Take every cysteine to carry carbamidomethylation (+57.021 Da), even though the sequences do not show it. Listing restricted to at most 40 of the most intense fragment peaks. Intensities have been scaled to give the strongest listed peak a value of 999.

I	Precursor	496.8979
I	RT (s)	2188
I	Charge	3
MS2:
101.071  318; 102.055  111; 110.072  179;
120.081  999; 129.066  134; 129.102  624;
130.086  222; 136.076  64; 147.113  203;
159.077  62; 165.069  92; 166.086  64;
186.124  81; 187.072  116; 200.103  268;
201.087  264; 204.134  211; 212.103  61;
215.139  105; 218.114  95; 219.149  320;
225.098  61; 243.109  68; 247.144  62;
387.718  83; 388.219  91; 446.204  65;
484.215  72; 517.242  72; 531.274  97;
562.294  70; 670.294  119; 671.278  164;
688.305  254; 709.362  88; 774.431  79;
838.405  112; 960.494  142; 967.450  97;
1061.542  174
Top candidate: FVM(+15.99)QEEFSRDGK
Reliability: confident
Alternative assignments: nothing close
Modified residues: oxidation on M3
Chemical formula: C64H97N17O22S
Calculated mass: 1487.6715 Da
Matched intensity: 52%
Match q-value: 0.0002
Protein match: Protein disulfide-isomerase A3 (Pdia3, P27773)
Neutral mass: 1487.672 Da
Stretches of unproven order: F1-V2, M3-Q4, S8-D10
Fragment annotation:
m/z 101.071: imm. Q
m/z 102.055: imm. E
m/z 120.081: imm. F
m/z 129.102: y1-H2O
m/z 130.086: y1-NH3
m/z 147.113: y1
m/z 204.134: y2
m/z 219.149: a2
m/z 247.144: b2
m/z 562.294: y5
m/z 709.362: y6
m/z 838.405: y7
m/z 967.450: y8
Further peaks fit a co-eluting peptide: KGEITGEVRMPSGK, 3+, precursor 496.93. Ions: b2 186.124, y4 388.219, y7 774.431, y9 960.494, y10 1061.542

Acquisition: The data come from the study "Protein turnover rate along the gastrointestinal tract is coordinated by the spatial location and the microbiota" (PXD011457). The sample originates from Mus musculus. Sample conditions: fraction: SAX fraction pH 11. The protease used was trypsin. Fragmentation technique: HCD.